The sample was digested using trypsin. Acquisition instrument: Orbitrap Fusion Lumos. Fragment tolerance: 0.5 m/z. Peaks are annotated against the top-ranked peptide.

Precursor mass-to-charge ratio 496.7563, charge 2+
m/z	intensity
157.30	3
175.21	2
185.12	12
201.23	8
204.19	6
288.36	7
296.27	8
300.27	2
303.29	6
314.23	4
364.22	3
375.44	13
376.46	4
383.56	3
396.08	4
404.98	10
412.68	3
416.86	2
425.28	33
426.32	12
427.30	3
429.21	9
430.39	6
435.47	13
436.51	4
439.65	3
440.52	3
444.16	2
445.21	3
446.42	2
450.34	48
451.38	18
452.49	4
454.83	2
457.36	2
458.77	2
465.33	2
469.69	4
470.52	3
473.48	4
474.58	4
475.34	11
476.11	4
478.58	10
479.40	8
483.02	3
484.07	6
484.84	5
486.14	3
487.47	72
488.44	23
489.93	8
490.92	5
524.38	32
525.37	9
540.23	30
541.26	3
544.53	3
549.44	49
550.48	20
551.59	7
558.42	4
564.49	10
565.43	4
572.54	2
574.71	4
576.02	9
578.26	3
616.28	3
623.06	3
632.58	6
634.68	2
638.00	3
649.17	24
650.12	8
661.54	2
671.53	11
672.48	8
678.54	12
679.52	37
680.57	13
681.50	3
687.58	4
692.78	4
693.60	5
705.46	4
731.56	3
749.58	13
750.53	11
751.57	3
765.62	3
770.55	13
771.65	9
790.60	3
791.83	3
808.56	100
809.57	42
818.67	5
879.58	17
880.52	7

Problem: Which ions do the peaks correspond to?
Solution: y1 175.21, y2 288.36, y3 435.47, y4 564.49, y5 679.52, y6 808.56, y6++ 404.98, y7 879.58, b3 314.23, b4 429.21, b5 558.42, b6 705.46, y5-H2O 661.54, b3-H2O 296.27, precursor-H2O++ 487.47, y3 13C 436.51, y4 13C 565.43, y5 13C 680.57, y6 13C 809.57, y7 13C 880.52

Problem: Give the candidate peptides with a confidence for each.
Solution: LAEDEFLR 98%

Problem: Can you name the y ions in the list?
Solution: y1, y2, y3, y4, y5, y6 and y7.

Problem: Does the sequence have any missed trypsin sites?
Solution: Zero missed sites.